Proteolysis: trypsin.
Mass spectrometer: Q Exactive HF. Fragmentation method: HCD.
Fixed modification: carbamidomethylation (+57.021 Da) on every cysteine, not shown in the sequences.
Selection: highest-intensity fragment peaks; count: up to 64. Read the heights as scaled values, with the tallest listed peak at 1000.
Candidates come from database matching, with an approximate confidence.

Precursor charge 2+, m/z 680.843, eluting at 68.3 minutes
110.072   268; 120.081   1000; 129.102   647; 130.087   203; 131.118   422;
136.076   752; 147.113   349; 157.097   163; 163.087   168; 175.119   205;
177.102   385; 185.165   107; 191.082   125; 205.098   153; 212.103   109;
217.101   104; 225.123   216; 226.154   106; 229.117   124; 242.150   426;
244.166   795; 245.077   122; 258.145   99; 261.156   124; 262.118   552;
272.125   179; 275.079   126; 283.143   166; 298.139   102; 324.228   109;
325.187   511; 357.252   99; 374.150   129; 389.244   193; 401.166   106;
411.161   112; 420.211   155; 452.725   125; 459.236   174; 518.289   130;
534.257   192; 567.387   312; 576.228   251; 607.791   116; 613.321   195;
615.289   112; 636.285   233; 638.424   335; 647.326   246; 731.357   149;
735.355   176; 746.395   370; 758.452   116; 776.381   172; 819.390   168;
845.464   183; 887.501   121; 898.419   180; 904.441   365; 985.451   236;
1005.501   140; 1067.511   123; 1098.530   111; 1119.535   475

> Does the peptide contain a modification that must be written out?
Modifications to report: none.

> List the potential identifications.
LQNCVVEELEK
Probability: 99%
Next best: none close

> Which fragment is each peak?
y1-H2O	129.102
y1-NH3	130.087
y1	147.113
b2-NH3	225.123
b2	242.150
y2-H2O	258.145
internal NCV	374.150
y3	389.244
y4	518.289
b5	615.289
y5	647.326
y6	746.395
y7	845.464
y8	1005.501
b9-H2O	1067.511
y9	1119.535

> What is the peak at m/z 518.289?
The m/z 518.289 peak is y4, meaning the last 4 residues (ELEK), charge 1+.

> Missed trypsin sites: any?
Missed cleavages: none.

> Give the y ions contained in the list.
y1, y3, y4, y5, y6, y7, y8 and y9.